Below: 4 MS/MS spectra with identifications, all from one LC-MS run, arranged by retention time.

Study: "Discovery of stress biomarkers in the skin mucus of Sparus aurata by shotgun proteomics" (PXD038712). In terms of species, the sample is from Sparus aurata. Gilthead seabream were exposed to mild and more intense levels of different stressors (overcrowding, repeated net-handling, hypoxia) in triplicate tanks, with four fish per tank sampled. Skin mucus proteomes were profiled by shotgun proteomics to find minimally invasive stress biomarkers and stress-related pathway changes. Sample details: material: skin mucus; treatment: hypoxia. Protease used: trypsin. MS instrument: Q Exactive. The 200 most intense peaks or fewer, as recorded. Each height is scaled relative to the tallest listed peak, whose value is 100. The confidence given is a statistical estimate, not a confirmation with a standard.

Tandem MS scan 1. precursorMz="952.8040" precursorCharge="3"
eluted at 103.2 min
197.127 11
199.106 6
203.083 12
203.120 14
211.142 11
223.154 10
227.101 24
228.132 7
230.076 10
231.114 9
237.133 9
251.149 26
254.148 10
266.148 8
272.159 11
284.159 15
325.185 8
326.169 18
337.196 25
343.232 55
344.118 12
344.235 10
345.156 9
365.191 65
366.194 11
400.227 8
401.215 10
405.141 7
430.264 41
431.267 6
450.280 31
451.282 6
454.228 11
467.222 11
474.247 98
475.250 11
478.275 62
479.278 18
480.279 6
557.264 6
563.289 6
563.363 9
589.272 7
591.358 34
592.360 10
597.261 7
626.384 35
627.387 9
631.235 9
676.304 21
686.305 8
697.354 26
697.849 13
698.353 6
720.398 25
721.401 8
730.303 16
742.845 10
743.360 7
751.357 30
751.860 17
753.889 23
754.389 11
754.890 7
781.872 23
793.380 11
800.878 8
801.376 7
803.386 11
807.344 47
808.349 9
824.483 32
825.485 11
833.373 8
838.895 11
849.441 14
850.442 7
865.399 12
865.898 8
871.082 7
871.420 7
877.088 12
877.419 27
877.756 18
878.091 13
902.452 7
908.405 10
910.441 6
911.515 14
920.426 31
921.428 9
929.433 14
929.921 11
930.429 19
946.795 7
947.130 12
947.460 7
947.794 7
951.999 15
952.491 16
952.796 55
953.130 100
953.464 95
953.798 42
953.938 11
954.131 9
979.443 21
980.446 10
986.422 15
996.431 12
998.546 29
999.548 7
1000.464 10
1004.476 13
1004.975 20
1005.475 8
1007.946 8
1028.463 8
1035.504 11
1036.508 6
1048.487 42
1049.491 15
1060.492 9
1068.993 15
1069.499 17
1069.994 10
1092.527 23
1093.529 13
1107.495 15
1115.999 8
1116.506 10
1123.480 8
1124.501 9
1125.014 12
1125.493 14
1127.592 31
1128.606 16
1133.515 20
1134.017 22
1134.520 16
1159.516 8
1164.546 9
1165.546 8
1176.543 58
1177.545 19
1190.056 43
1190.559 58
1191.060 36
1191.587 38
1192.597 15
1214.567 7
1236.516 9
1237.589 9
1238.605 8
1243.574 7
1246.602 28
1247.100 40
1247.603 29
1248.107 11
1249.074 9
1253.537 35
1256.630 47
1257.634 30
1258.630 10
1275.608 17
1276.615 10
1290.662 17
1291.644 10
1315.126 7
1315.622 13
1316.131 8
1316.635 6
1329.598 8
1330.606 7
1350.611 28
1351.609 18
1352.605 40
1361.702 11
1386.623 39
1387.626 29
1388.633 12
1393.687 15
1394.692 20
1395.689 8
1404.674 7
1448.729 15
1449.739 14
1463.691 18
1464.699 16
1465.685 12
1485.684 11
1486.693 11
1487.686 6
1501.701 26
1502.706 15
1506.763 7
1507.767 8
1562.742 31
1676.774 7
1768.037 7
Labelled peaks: y3 +PVK at 343.23, y4 +S at 430.26, y6 +PV at 626.38, y8 +PT at 824.48, y9 +S at 911.52, y10 +S at 998.55, y11 +E at 1127.59, y12 +E at 1256.63, y13 +H at 1393.69, y13++ at 697.35, y14 +L at 1506.76, y14++ at 753.89, y19++ at 1004.48, y20++ +E at 1068.99, y21++ +E at 1133.52, y22++ +L at 1190.06, y23++ +L at 1246.60, y24++ +H at 1315.13, y24+++ at 877.09, b3 +GAV at 228.13, b4 +H at 365.19, b5 +L at 478.28, b6 +L at 591.36, b7 +E at 720.40, b8 +E at 849.44, b10 +GE at 1035.50, b11 +E at 1164.55, b13 +AD at 1350.61, b14 +L at 1463.69, b15++ +H at 800.88, b16++ +E at 865.40, b17++ +E at 929.92, b21++ at 1116.00, y21-H2O++ at 1124.50, y23-H2O++ at 1237.59, b19-H2O++ at 1007.95, a4 at 337.20, a5 at 450.28, a6 at 563.36, p-H2O+++ at 946.80, p+++ at 952.80, int. PVS-H2O at 266.15, int. PVS at 284.16, int. PVSPV at 480.28, y3 M+1 at 344.24, b4 M+1 at 366.19, y4 M+1 at 431.27, a5 M+1 at 451.28, b5 M+1 at 479.28, b6 M+1 at 592.36, y6 M+1 at 627.39, y13++ M+1 at 697.85, y13++ M+2 at 698.35, b7 M+1 at 721.40, y14++ M+1 at 754.39, y14++ M+2 at 754.89, b15++ M+1 at 801.38, y8 M+1 at 825.49, b8 M+1 at 850.44, b16++ M+1 at 865.90, y24+++ M+1 at 877.42, y24+++ M+2 at 877.76, y24+++ M+3 at 878.09, b17++ M+1 at 930.43, p-H2O+++ M+1 at 947.13, p-H2O+++ M+2 at 947.46, p-H2O+++ M+3 at 947.79, p+++ M+1 at 953.13, p+++ M+2 at 953.46, p+++ M+3 at 953.80, y10 M+1 at 999.55, y19++ M+1 at 1004.98, y19++ M+2 at 1005.48, b10 M+1 at 1036.51, y20++ M+1 at 1069.50, y20++ M+2 at 1069.99, b21++ M+1 at 1116.51, y21++ M+1 at 1134.02, y21++ M+2 at 1134.52, b11 M+1 at 1165.55, y22++ M+1 at 1190.56, y22++ M+2 at 1191.06, y23++ M+1 at 1247.10, y23++ M+2 at 1247.60, y23++ M+3 at 1248.11, y12 M+1 at 1257.63, y12 M+2 at 1258.63, y24++ M+1 at 1315.62, y24++ M+2 at 1316.13, y24++ M+3 at 1316.64, b13 M+1 at 1351.61, y13 M+1 at 1394.69, y13 M+2 at 1395.69, b14 M+1 at 1464.70, y14 M+1 at 1507.77
Rank 1: GAVHLLEEGEEADLHEESSPTPVSPVK
Probability correct: 99%
Calculated monoisotopic mass: 2855.3825 Da; Bond coverage: 18 of 26; From protein: protein-serine/threonine phosphatase (SSH3, A0A671WYH6); Location: 37-63; Organism: Sparus aurata
Probable co-eluting peptide: AMSDPEVQQIMSDPAMR, 2+, precursor 953.42. Ions: b2 at 203.08, b4 at 405.14, y4 at 474.25, y5 at 589.27, b6 at 631.24, y6 at 676.30, b7 at 730.30, y7 at 807.34, y8 at 920.43, b9 at 986.42, y9 at 1048.49, y10 at 1176.54, y11 at 1275.61, y13 at 1501.70

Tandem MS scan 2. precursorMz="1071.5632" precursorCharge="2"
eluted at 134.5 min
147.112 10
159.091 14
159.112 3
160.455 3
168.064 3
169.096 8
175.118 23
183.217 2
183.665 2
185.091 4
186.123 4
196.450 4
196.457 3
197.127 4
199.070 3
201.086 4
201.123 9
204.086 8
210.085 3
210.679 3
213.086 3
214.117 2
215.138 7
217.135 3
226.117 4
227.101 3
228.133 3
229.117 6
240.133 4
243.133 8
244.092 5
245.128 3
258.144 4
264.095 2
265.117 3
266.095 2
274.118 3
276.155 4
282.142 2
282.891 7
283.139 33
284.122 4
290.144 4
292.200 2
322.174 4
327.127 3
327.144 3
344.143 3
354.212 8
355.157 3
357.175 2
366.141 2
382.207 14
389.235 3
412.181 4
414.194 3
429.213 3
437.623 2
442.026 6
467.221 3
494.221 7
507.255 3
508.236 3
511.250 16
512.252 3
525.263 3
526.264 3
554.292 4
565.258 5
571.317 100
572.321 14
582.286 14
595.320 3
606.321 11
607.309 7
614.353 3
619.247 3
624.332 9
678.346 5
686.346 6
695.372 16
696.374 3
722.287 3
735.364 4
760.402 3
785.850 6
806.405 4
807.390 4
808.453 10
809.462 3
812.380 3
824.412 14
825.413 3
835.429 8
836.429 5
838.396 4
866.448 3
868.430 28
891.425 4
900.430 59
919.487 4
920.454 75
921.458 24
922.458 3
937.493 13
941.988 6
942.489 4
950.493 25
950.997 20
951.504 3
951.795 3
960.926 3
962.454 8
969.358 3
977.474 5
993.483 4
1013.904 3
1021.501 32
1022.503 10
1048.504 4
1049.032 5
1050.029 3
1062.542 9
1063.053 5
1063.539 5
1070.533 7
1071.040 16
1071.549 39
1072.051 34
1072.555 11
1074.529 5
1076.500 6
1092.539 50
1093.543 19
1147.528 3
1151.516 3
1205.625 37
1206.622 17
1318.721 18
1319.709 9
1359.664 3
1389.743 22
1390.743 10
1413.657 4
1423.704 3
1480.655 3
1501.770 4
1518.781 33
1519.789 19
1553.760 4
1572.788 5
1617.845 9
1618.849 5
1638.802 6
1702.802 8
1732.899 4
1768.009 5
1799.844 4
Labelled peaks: y1 +R at 175.12, y2 +D at 290.14, y5 +PLA at 571.32, y6 +D at 686.35, y8 +PH at 920.45, y9 +T at 1021.50, y10 +A at 1092.54, y11 +L at 1205.63, y13 +AL at 1389.74, y13++ at 695.37, y14 +E at 1518.78, y15 +V at 1617.85, y16++ +N at 866.45, y18++ +PA at 950.49, b2 +EL at 243.13, b5 +PAN at 525.26, b6 +V at 624.33, b8 +EA at 824.41, b9 +L at 937.49, y5-NH3 at 554.29, y10-H2O at 1074.53, y14-NH3 at 1501.77, y18-NH3++ at 941.99, b3-H2O at 322.17, b5-H2O at 507.26, b5-NH3 at 508.24, b6-H2O at 606.32, b6-NH3 at 607.31, b7-H2O at 735.36, b8-H2O at 806.41, b8-NH3 at 807.39, b9-H2O at 919.49, a2 at 215.14, p-H2O++ at 1062.54, int. PA at 169.10, int. DP-CO at 185.09, int. NV-CO at 186.12, int. EA at 201.09, int. VE-CO at 201.12, int. DP at 213.09, int. NV at 214.12, int. VE at 229.12, int. PAN at 283.14, int. PANV at 382.21, int. ANVE at 414.19, int. PANVE at 511.25, int. PANVEA at 582.29, int. PANVE M+1 at 512.25, y5 M+1 at 572.32, b8 M+1 at 825.41, y8 M+1 at 921.46, y8 M+2 at 922.46, y18-NH3++ M+1 at 942.49, y18++ M+1 at 951.00, y18++ M+2 at 951.50, y9 M+1 at 1022.50, p-H2O++ M+1 at 1063.05, y10 M+1 at 1093.54, y11 M+1 at 1206.62, y13 M+1 at 1390.74, y14 M+1 at 1519.79, y15 M+1 at 1618.85
Rank 1: ELPANVEALLATPHDPLADR
Probability correct: 99%
Calculated monoisotopic mass: 2141.1117 Da; Bond coverage: 14 of 19; From protein: Major vault protein (MVP, A0A671WGR6); Location: 452-471; Organism: Sparus aurata

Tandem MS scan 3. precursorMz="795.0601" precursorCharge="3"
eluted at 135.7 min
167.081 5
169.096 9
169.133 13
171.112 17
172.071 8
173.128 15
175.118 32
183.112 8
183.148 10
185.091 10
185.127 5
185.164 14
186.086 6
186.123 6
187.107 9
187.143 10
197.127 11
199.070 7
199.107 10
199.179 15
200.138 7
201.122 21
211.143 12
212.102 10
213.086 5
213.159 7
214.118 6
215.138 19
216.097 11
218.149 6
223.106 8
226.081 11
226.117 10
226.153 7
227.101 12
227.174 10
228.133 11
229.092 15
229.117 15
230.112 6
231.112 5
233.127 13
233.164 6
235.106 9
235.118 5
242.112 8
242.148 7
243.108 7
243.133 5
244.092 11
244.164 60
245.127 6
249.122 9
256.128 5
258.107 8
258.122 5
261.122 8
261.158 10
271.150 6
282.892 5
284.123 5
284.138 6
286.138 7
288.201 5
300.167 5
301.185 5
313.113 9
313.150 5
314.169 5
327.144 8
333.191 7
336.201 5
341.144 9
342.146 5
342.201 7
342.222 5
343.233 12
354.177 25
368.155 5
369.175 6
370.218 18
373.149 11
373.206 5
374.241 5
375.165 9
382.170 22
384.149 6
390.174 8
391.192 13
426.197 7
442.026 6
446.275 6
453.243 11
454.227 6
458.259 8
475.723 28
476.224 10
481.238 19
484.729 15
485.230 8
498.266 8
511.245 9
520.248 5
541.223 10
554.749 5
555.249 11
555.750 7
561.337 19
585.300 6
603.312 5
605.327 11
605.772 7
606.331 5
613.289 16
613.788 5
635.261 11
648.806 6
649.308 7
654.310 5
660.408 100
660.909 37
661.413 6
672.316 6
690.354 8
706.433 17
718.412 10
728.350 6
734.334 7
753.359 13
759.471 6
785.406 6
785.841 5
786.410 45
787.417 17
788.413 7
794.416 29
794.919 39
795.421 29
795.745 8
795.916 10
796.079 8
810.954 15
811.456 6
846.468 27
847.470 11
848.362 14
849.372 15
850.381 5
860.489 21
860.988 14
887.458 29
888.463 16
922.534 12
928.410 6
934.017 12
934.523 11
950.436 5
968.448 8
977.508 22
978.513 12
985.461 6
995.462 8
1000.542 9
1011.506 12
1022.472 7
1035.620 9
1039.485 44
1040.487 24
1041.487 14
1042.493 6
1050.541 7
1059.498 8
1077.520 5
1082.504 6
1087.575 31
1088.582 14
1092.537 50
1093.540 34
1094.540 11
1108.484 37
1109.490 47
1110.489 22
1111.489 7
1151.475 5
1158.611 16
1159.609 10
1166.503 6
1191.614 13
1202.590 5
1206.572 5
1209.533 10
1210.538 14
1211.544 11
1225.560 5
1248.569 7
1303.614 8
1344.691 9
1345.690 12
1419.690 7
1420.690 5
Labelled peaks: y2 +WK at 333.19, y3 +L at 446.28, y6 +PNE at 786.41, y7 +T at 887.46, y8 +L at 1000.54, y9 +S at 1087.58, y10 +A at 1158.61, y11 +W at 1344.69, b2 +NR at 271.15, b3 +V at 370.22, b8 at 753.36, b10 +NT at 968.45, b10++ at 484.73, b11 +A at 1039.49, b11++ at 520.25, b12 +W at 1225.56, b12++ at 613.29, b13++ +A at 648.81, b10-H2O at 950.44, b10-H2O++ at 475.72, b11-H2O++ at 511.25, a3 at 342.22, b10-H2O++ M+1 at 476.22, b10++ M+1 at 485.23, b12++ M+1 at 613.79, b13++ M+1 at 649.31, y6 M+1 at 787.42, y7 M+1 at 888.46, b11 M+1 at 1040.49, b11 M+2 at 1041.49, b11 M+3 at 1042.49, y9 M+1 at 1088.58, y10 M+1 at 1159.61, y11 M+1 at 1345.69
Rank 1: NRVPGGGDNTAWASLTPNELWK
Probability correct: 90%
Calculated monoisotopic mass: 2382.1717 Da; Bond coverage: 12 of 21; From protein: Clustered mitochondria protein homolog (CLUH, A0A671XM97); Location: 986-1007; Organism: Sparus aurata

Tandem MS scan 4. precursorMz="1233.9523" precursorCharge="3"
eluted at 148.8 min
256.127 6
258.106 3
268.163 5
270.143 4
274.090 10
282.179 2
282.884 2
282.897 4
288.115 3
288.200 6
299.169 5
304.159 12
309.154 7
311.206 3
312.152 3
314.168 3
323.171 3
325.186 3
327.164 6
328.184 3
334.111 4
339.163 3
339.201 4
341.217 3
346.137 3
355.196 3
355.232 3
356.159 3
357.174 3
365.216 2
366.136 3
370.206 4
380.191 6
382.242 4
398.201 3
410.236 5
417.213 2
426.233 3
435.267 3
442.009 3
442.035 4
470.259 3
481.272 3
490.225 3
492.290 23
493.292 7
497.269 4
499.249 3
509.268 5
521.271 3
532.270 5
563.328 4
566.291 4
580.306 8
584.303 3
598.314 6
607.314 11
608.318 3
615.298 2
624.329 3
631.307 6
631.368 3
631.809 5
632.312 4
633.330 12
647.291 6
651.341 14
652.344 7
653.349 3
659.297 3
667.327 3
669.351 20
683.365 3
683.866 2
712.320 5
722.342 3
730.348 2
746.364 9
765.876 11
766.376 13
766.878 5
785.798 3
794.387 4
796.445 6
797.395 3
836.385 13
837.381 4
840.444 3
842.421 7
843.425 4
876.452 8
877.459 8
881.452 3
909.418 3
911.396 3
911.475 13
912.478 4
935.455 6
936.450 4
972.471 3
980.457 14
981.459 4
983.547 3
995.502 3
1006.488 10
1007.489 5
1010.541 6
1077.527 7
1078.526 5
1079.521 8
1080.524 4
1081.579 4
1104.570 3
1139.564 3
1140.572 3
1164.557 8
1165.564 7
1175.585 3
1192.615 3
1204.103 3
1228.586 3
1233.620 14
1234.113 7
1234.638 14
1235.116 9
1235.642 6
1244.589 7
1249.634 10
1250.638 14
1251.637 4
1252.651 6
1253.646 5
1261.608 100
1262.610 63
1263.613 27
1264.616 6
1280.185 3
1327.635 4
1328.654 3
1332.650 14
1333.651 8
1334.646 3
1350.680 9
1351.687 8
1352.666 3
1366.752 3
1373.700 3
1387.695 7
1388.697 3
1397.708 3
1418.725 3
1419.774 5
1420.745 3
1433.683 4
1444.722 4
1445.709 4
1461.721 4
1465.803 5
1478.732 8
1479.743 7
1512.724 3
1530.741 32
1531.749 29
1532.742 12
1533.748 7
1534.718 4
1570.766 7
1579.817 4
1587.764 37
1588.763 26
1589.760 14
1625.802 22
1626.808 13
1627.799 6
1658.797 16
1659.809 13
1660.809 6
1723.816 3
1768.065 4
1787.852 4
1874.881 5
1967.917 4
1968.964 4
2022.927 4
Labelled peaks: y2 +LR at 288.20, y3 +F at 435.27, y4 +G at 492.29, y5 +D at 607.31, y5++ at 304.16, y6 +D at 722.34, y7 +N at 836.39, y8 +V at 935.46, y9 +A at 1006.49, y10 +A at 1077.53, y11 +S at 1164.56, y12 +P at 1261.61, y12++ at 631.31, y13 +A at 1332.65, y14 +T at 1433.68, y15 +P at 1530.74, y15++ at 765.88, y16 +G at 1587.76, y16++ at 794.39, y17 +A at 1658.80, y18 +E at 1787.85, y19 +S at 1874.88, b4 at 357.17, b5 +L at 470.26, b7 +GA at 598.31, b8 +A at 669.35, b12 at 995.50, b14 +GS at 1139.56, b15 +L at 1252.65, b18 +LVD at 1579.82, y12-NH3 at 1244.59, y15-H2O at 1512.72, b4-H2O at 339.16, b6-H2O at 509.27, b7-H2O at 580.31, b8-H2O at 651.34, int. PAS at 256.13, int. EAG at 258.11, int. PLG at 268.16, int. TAP at 270.14, int. APL at 282.18, int. SEA at 288.12, int. VDV at 314.17, int. APAS at 327.16, int. LVD at 328.18, int. APLG at 339.20, int. PLGAA at 410.24, int. PSAAV at 426.23, y4 M+1 at 493.29, y5 M+1 at 608.32, y12++ M+1 at 631.81, y12++ M+2 at 632.31, b8-H2O M+1 at 652.34, b8-H2O M+2 at 653.35, y15++ M+1 at 766.38, y15++ M+2 at 766.88, y7 M+1 at 837.38, y8 M+1 at 936.45, y9 M+1 at 1007.49, y10 M+1 at 1078.53, b14 M+1 at 1140.57, y11 M+1 at 1165.56, b15 M+1 at 1253.65, y12 M+1 at 1262.61, y12 M+2 at 1263.61, y12 M+3 at 1264.62, y13 M+1 at 1333.65, y13 M+2 at 1334.65, y15 M+1 at 1531.75, y15 M+2 at 1532.74, y15 M+3 at 1533.75, y16 M+1 at 1588.76, y16 M+2 at 1589.76, y17 M+1 at 1659.81, y17 M+2 at 1660.81
Rank 1: STAPLGAAPASAGSLLVDVFSEAGPTAPSAAVNDDGFLR
Probability correct: 99%
Calculated monoisotopic mass: 3698.8428 Da; Bond coverage: 26 of 38; From protein: AP-2 complex subunit alpha (AP2A1, A0A671YC99); Location: 672-710; Organism: Sparus aurata